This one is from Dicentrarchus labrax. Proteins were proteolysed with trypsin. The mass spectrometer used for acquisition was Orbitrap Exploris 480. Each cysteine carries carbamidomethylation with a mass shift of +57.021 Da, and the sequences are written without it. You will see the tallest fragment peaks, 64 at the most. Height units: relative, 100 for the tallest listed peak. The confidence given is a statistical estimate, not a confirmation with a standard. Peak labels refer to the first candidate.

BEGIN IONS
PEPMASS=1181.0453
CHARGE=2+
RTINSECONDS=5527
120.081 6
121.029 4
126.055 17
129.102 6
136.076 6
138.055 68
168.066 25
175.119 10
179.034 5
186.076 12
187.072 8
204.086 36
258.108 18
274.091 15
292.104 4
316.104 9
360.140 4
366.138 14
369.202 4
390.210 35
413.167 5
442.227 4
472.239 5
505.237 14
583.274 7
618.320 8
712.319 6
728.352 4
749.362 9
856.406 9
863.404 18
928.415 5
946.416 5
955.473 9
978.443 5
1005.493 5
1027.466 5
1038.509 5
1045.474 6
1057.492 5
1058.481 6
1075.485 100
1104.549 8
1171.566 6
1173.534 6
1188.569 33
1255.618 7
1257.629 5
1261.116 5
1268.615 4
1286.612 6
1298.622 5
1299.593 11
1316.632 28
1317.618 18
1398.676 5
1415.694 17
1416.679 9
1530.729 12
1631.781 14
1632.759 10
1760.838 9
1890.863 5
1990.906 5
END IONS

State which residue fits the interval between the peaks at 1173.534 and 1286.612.
For a gap of 113.078, the match is leucine or isoleucine (L/I), with residue mass 113.084.

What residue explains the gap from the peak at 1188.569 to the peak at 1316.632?
The two peaks differ by 128.063; this matches glutamine (Q), residue mass 128.059.

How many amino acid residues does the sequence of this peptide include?
Its length is 22 residues.

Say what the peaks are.
y(10) 1075.485 | y(4) 390.210 | y(11) 1188.569 | y(12) 1316.632 | b(3) 258.108 | y(8) 863.404 | y(13) 1415.694 | y(5) 505.237 | y(15) 1631.781 | y(14) 1530.729 | y(12)-NH3 1299.593 | y(1) 175.119 | y(7) 749.362 | b(2) 187.072 | y(6) 618.320 | b(6)-H2O 583.274 | b(10) 1045.474 | b(12) 1286.612 | b(11) 1173.534 | b(7)-H2O 712.319 | y(13)-NH3 1398.676 | b(5) 472.239 | b(10)-H2O 1027.466 | y(18) 1990.906 | y(12)-H2O 1298.622 | int. TEE 360.140

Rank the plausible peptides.
GEALTEETDVQLPDNMIDGSAR (prob. 99%)

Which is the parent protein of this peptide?
Alpha-2-macroglobulin (LOC127362165, A0A8P4G730), residues 938 to 959; the same sequence is also encoded elsewhere (other genes: 8).

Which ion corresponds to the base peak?
It is y(10) at m/z 1075.485: the last 10 residues (PDNMIDGSAR), charge 1+.